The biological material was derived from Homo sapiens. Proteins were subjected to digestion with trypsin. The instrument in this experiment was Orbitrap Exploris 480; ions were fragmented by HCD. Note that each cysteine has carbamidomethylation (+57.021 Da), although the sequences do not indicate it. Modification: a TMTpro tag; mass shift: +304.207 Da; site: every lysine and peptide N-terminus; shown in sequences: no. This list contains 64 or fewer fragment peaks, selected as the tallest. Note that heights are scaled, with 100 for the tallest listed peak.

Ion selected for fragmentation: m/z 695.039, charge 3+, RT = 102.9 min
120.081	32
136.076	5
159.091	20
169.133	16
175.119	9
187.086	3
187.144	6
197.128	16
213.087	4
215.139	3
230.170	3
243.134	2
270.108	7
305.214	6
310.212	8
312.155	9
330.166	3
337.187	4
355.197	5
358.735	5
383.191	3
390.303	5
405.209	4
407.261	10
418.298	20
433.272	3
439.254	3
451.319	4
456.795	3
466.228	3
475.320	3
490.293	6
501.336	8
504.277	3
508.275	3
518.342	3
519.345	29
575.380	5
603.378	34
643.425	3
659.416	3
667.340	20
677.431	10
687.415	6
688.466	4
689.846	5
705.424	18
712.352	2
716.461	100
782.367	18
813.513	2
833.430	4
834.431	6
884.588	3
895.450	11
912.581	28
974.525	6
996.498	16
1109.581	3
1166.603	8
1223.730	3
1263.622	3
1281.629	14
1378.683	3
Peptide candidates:
- ITWPN[Deamidated]GLTLDYVTER - secure
Mods: deamidation on N5
Calculated mass: 2082.0958 Da
Intensity explained: 44%
Cleavages seen: 13 of 14
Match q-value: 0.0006
Residues whose order the peaks leave open: T13-E14
Marked peaks: {"175.12": "y1", "405.21": "y3", "504.28": "y4", "667.34": "y5", "782.37": "y6", "895.45": "y7", "996.50": "y8", "1109.58": "y9", "1166.60": "y10", "1281.63": "y11", "1378.68": "y12", "689.85": "y12²⁺", "418.30": "b1", "519.35": "b2", "705.42": "b3", "974.53": "b6", "1263.62": "y11-H2O", "501.34": "b2-H2O", "687.42": "b3-H2O", "390.30": "a1", "677.43": "a3", "270.11": "internal PN[Deamidated]G", "312.16": "internal TLD-H2O", "330.17": "internal TLD", "383.19": "internal PN[Deamidated]GL", "136.08": "imm Y", "159.09": "imm W", "305.21": "cleaved tag"}